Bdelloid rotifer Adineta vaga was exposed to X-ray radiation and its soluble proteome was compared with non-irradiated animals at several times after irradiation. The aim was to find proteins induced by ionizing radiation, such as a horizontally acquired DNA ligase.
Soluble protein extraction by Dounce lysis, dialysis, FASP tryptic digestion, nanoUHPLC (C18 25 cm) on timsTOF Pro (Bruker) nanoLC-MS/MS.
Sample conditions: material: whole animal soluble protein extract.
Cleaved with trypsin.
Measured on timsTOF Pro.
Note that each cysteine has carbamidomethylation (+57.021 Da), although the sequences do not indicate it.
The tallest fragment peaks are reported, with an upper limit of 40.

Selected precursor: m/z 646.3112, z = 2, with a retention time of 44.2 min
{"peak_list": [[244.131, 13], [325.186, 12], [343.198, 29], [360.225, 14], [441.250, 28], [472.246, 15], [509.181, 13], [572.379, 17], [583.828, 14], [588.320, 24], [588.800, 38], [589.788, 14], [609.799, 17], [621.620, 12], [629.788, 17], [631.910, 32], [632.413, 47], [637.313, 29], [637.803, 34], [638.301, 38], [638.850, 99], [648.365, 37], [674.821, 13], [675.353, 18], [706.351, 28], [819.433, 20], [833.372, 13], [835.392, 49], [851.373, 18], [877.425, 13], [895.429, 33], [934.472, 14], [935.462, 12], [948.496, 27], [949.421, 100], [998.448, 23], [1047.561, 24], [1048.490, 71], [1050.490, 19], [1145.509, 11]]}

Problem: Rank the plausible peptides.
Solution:
1. DKVNCSFFFK (prob. 99%)

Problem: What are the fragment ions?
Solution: 441.250 y3, 588.320 y4, 675.353 y5, 835.392 y6, 949.421 y7, 1048.490 y8, 588.800 y9 2+, 244.131 b2, 343.198 b3, 851.373 b7, 998.448 b8, 1145.509 b9, 325.186 b3-H2O, 833.372 b7-H2O, 637.313 p-H2O 2+, 637.803 p-NH3 2+, 509.181 int NCSF, 638.301 p-NH3 2+ 13C

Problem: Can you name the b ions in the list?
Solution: b2, b3, b7, b8 and b9.

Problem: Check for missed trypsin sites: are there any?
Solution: 1 missed, following K2.